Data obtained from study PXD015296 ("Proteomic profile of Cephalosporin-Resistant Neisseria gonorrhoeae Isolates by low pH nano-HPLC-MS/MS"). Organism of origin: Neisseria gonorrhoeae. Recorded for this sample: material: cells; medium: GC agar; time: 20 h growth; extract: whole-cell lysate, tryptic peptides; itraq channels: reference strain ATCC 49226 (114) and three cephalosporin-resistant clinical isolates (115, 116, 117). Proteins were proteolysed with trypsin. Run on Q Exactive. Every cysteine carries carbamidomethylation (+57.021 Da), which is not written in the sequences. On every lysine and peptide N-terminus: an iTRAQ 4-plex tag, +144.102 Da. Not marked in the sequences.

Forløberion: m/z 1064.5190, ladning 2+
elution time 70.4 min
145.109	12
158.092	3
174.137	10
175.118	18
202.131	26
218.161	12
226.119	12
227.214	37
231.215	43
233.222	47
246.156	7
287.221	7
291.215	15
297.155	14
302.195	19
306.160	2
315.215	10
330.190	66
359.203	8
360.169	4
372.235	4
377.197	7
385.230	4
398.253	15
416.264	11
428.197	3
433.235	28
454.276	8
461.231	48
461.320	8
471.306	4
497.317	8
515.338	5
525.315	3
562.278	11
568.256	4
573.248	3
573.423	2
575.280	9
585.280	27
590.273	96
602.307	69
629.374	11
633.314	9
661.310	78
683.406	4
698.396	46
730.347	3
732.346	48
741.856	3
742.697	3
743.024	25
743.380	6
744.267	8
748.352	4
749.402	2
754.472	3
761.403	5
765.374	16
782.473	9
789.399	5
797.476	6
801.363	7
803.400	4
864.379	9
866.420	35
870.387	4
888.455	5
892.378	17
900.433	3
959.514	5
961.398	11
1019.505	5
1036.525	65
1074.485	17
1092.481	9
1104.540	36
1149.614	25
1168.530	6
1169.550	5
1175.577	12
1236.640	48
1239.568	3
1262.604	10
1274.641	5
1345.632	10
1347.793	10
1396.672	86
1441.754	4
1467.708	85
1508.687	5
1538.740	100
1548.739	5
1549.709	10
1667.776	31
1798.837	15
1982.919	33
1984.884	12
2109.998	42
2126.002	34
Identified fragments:
| m/z | ion |
|---|---|
| 145.109 | whole tag |
| 158.092 | y1-NH3 |
| 174.137 | a1 |
| 175.118 | y1 |
| 202.131 | b1 |
| 226.119 | int. PQ |
| 297.155 | int. PQA |
| 302.195 | a2 |
| 306.160 | y2 |
| 330.190 | b2 |
| 360.169 | y3-NH3 |
| 377.197 | y3 |
| 428.197 | int. PQAM |
| 433.235 | a3 |
| 461.231 | b3 |
| 562.278 | a4 |
| 573.248 | b4-NH3 |
| 585.280 | y5-NH3 |
| 590.273 | b4 |
| 602.307 | y5 |
| 633.314 | a5 |
| 661.310 | b5 |
| 732.346 | b6 |
| 748.352 | y6-NH3 |
| 765.374 | y6 |
| 864.379 | a7 |
| 866.420 | y7 |
| 892.378 | b7 |
| 961.398 | b8-H2O |
| 1019.505 | y9-NH3 |
| 1036.525 | y9 |
| 1074.485 | b9-H2O |
| 1149.614 | y10 |
| 1236.640 | y11 |
| 1262.604 | b11 |
| 1345.632 | b12-H2O |
| 1396.672 | y12 |
| 1467.708 | y13 |
| 1508.687 | b13-H2O |
| 1538.740 | y14 |
| 1667.776 | y15 |
| 1798.837 | y16 |
Match: GQMEAACSLGLTYPQAMR [0.90]
Elemental formula: C86[13C]3H146N25[15N]O28S3; Calculated monoisotopic mass: 2127.0033 Da; Precursor error: +9.5 ppm; Matched intensity: 65%; Bond coverage: 15 of 17; Precursor neutral mass: 2127.023 Da; Order not shown by the fragments: G10-L11, P14-Q15